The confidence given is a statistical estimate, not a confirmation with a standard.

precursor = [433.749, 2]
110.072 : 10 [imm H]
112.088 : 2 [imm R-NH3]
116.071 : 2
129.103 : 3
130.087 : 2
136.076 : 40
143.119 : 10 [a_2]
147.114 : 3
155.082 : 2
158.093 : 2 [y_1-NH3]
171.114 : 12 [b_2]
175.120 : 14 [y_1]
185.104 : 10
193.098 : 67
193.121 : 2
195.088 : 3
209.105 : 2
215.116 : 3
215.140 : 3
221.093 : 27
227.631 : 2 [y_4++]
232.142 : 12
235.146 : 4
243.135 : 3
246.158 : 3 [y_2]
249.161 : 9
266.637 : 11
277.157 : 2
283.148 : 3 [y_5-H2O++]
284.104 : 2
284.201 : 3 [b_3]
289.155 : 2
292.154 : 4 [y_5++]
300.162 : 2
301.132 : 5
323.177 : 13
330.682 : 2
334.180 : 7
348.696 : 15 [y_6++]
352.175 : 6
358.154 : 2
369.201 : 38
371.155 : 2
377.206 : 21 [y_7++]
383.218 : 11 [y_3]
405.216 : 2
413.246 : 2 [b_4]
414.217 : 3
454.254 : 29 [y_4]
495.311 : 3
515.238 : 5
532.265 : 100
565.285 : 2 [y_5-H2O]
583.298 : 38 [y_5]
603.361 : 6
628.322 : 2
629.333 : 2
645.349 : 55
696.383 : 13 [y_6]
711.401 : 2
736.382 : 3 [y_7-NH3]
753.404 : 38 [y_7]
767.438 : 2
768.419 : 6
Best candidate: LGLEAHAR
Posterior probability: 99%
Modified residues: none; Calculated monoisotopic mass: 865.4770 Da; Share of listed intensity explained: 33%; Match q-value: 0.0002; Residues the ladder does not order: none

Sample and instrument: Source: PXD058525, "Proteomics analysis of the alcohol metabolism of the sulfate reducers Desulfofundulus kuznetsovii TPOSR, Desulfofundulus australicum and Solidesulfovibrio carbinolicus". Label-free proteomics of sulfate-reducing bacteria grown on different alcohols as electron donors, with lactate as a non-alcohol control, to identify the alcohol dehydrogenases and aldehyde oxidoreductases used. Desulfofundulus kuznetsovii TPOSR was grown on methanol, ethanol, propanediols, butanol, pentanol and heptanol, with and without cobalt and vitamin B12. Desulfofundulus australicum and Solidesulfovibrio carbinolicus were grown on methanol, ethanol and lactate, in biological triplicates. Recorded for this sample: material: cells; genotype: wild type; treatment: electron donor: ethanol; dose: 20 mM; medium: sulfate basal medium with cobalt and vitamin B12; time: mid-exponential phase. Digestion: trypsin. Spectra were recorded on Orbitrap Exploris 480 using HCD fragmentation.